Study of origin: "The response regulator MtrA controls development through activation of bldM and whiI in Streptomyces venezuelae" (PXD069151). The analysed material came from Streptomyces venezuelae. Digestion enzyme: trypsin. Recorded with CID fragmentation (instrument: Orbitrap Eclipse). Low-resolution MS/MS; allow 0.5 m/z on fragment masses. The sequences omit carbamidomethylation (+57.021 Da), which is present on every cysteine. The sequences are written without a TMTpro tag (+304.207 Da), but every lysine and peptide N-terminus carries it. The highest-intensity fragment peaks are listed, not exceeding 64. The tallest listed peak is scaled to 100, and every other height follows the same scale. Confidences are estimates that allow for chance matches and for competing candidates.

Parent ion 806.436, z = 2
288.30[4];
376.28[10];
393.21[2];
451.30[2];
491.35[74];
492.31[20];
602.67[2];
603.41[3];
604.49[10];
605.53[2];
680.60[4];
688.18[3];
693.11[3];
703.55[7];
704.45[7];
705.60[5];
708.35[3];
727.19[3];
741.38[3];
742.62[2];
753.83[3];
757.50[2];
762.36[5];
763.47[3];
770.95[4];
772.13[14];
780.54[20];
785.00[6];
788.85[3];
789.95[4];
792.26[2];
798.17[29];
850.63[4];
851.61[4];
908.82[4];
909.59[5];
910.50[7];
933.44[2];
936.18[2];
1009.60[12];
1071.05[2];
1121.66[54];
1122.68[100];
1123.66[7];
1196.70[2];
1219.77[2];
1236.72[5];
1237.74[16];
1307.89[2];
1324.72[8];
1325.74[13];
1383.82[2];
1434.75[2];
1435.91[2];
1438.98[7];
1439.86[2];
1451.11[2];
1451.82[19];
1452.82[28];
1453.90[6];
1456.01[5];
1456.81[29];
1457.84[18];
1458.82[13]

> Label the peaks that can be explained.
288.30	y2
762.36	y7
909.59	y8
1121.66	y10
1236.72	y11
376.28	b1
491.35	b2
604.49	b3
703.55	b4
850.63	b5
1324.72	b10
492.31	b2 13C
605.53	b3 13C
763.47	y7 13C

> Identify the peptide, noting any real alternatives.
ADLVFGSNSELR
Match confidence: 99%

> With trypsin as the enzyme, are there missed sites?
No.

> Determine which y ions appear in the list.
y2, y7, y8, y10 and y11.